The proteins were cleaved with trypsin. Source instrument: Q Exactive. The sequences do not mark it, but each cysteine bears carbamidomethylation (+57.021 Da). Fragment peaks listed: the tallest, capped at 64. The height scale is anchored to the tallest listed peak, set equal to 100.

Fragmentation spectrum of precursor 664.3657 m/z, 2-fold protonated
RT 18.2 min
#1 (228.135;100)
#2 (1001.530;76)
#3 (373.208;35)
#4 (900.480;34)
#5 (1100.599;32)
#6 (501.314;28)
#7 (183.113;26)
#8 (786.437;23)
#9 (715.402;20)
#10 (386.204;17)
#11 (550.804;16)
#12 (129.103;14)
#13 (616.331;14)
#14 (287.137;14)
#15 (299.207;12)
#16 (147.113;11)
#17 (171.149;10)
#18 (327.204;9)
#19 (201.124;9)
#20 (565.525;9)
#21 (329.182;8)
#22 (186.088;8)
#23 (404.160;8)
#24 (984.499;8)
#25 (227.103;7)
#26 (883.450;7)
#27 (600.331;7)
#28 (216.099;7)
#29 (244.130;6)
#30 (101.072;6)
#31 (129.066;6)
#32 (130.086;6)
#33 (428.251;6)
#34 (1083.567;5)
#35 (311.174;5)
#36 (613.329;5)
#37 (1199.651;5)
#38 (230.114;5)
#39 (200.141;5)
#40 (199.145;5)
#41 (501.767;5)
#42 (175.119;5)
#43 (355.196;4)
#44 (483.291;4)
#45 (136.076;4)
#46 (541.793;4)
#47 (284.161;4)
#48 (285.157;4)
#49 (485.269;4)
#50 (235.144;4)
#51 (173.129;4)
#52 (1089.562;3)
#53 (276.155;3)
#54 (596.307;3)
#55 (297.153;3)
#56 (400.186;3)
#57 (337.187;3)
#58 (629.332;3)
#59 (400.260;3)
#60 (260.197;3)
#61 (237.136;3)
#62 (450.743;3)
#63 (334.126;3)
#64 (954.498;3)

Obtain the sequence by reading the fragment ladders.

Charge 2+ and m/z 664.3657 put the neutral mass of the precursor at 1326.717 Da.

Starting from water plus a proton (19.018), the y series reads from the C-terminus:
y1 147.113: +128.095 = K
y2 276.155: +129.042 = E
y3 373.208: +97.053 = P
y5 616.331: +243.123 = tentatively D + K, or R + S, order unknown
y6 715.402: +99.071 = V
y7 786.437: +71.035 = A
y8 900.480: +114.043 = N
y9 1001.530: +101.050 = T
y10 1100.599: +99.069 = V
Difference between MH+ and the last y ion: 227.13 = tentatively A + R, or L/I + N, or Q + V, order unknown

b ions, from the N-terminus, starting at a proton (1.007):
b ion 129.066: +128.059 = tentatively Q, or A + G, order unknown
b ion 228.135: +99.069 = V
b ion 327.204: +99.069 = V
b ion 428.251: +101.047 = T
b ion 613.329: +185.078 = tentatively A + N, or G + Q, order unknown

The steps fix (128.059 Da)VVTNAV(243.123 Da)PEK, where a mass stands for residues that they leave open.

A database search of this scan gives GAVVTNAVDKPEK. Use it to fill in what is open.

128.059: GA, 128.059 by calculation
243.123: DK, 243.122 by calculation
The whole peptide comes to 1326.714 Da, against 1326.717 measured.

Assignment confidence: near certain
Peak identities: y1 147.113; y2 276.155; y3 373.208; y5 616.331; y6 715.402; y7 786.437; y8 900.480; y8++ 450.743; y9 1001.530; y10 1100.599; y10++ 550.804; y11++ 600.331; b2 129.066; b3 228.135; b4 327.204; b5 428.251; b7 613.329; y1-H2O 129.103; y1-NH3 130.086; y3-H2O 355.196; y4-H2O 483.291; y8-NH3 883.450; y9-NH3 984.499; y10-NH3 1083.567; y10-H2O++ 541.793; b7-NH3 596.307; a2 101.072; a3 200.141; a4 299.207; int(VV-CO) 171.149; int(VT-CO) 173.129; int(VT-H2O) 183.113; int(NA) 186.088; int(VV) 199.145; int(VT) 201.124; int(TN) 216.099; int(PE) 227.103; int(DK) 244.130; int(NAV) 285.157; int(TNA) 287.137; int(VTNA) 386.204; int(NAVD) 400.186